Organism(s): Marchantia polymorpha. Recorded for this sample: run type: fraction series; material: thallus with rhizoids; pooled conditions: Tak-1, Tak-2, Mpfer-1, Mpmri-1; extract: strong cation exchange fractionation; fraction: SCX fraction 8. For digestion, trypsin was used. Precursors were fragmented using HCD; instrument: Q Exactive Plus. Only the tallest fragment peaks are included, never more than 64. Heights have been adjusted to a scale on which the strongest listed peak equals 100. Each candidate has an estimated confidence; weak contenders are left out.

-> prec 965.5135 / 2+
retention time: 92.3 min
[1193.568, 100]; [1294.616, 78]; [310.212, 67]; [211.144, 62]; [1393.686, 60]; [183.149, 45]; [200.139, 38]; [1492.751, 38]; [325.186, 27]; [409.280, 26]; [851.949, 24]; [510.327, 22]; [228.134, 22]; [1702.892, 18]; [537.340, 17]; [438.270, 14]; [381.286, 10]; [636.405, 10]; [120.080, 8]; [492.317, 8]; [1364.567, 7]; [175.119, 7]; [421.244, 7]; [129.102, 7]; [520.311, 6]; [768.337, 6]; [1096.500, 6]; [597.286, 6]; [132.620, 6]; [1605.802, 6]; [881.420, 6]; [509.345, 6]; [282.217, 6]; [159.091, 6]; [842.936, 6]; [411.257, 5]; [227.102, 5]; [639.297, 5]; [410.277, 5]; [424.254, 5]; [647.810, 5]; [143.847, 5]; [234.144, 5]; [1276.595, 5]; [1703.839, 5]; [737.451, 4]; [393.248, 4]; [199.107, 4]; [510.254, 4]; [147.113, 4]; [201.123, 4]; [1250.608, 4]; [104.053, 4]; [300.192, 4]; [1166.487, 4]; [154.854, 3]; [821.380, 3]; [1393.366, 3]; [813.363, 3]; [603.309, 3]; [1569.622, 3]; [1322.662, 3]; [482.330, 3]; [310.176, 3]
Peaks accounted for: y1 (147.11) | y2 (234.14) | y4 (510.25) | y5 (639.30) | y6 (768.34) | y7 (881.42) | y9 (1096.50) | y10 (1193.57) | y10 2+ (597.29) | y11 (1294.62) | y11 2+ (647.81) | y12 (1393.69) | y13 (1492.75) | y15 (1702.89) | y15 2+ (851.95) | b2 (228.13) | b3 (325.19) | b4 (438.27) | b5 (537.34) | b6 (636.41) | b7 (737.45) | y1-H2O (129.10) | y11-H2O (1276.60) | y15-H2O 2+ (842.94) | b4-NH3 (421.24) | b5-NH3 (520.31) | a2 (200.14) | a4 (410.28) | a5 (509.35) | int. LP-CO (183.15) | int. TP (199.11) | int. VT (201.12) | int. LP (211.14) | int. VVT (300.19) | int. PIV (310.21) | int. PIVV (409.28) | int. PIVVT (510.33) | imm(F) (120.08)
Peptide: NLPIVVTPSQLEEEFSK (very strong)
Elemental formula: C87H140N20O29
Error: +1.5 ppm
Protein: NTF2 domain-containing protein (AXG93_1593s1500, A0A176WNK1)
Position in protein: 323-339
Measured neutral mass: 1929.012 Da